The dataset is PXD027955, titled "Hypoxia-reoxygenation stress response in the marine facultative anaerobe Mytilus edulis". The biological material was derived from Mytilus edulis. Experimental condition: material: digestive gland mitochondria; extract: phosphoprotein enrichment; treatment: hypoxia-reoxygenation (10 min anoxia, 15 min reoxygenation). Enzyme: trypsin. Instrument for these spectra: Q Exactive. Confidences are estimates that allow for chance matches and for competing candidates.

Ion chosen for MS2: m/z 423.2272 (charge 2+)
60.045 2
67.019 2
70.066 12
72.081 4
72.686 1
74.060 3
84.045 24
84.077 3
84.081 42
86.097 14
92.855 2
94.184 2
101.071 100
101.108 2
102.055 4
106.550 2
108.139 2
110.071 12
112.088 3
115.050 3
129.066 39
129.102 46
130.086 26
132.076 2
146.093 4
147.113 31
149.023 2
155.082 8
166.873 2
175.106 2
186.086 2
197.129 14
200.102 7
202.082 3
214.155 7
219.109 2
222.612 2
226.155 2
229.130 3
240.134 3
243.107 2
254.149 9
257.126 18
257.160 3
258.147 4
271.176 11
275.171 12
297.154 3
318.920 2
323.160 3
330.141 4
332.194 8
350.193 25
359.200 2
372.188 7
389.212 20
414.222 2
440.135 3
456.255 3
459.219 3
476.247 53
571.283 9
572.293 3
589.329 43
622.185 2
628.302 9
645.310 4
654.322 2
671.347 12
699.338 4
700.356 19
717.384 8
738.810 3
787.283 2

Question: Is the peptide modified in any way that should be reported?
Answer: No, nothing to report.

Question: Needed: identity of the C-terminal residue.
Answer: Lysine [K].

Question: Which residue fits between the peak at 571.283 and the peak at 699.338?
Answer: The observed gap, 128.055, agrees with the residue mass of glutamine (Q), 128.059.

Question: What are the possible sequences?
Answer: GAQLSGGQK
Est. probability: 0.99

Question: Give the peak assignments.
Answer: 147.113 is y1 +K; 275.171 is y2 +Q; 332.194 is y3 +G; 389.212 is y4 +G; 476.247 is y5 +S; 589.329 is y6 +L; 717.384 is y7 +Q; 359.200 is y7++; 129.066 is b2 +GA; 257.126 is b3 +Q; 571.283 is b7; 699.338 is b8 +Q; 129.102 is y1-H2O; 130.086 is y1-NH3; 257.160 is y2-H2O; 258.147 is y2-NH3; 372.188 is y4-NH3; 459.219 is y5-NH3; 572.293 is y6-NH3; 700.356 is y7-NH3; 350.193 is y7-H2O++; 101.071 is a2; 229.130 is a3; 671.347 is a8; 414.222 is parent-H2O++; 115.050 is int GG; 186.086 is int GQ; 200.102 is int AQ; 202.082 is int SGG; 243.107 is int GGQ; 330.141 is int SGGQ; 60.045 is Imm-S; 84.045 is Imm-Q-NH3; 84.081 is Imm-K-NH3; 86.097 is Imm-L/I; 101.108 is Imm-K

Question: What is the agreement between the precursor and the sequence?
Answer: The theoretical m/z is 423.2274, which gives an error of -0.5 ppm.